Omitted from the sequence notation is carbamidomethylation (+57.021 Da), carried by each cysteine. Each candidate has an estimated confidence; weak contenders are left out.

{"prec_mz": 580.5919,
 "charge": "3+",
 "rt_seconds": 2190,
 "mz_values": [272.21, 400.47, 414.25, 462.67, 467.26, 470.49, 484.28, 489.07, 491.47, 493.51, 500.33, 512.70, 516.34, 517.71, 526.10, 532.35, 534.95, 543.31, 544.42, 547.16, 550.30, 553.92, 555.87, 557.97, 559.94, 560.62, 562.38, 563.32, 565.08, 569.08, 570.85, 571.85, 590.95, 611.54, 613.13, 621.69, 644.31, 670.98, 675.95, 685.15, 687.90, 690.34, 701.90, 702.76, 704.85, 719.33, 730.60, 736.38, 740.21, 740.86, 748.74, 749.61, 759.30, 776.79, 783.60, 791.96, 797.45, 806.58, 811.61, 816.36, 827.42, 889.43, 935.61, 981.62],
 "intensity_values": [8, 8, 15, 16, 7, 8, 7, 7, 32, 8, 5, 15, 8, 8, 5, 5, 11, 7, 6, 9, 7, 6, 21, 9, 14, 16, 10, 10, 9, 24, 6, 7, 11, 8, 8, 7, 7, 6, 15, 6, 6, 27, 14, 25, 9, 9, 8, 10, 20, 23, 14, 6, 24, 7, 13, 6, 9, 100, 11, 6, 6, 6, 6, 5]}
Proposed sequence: KDQEEEGPHFCAHR, 0.99
Formula: C72H106N24O25S; Precursor mass error: +3.3 ppm; Intensity explained: 41%; Backbone bonds with an ion: 9 of 13; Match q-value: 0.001; Protein's organism: Canis lupus; Order not fixed by the main ion series: Q3-E5, C11-H13
What each peak is:
414.25 y6 2+ or y10 3+
462.67 y7 2+
484.28 b4-NH3
491.47 y8 2+
543.31 y4
555.87 y9 2+
675.95 y11-H2O 2+
690.34 y5
748.74 y12 2+
759.30 b6
783.60 b13 2+
797.45 y13-H2O 2+
806.58 y13 2+
816.36 b7
827.42 y6
981.62 y8

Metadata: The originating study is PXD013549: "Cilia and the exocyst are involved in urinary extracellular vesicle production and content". This one is from Canis lupus familiaris. Proteins were subjected to digestion with trypsin. Spectra from LTQ Orbitrap Elite. Fragments were measured at unit resolution, so match them within 0.5 m/z.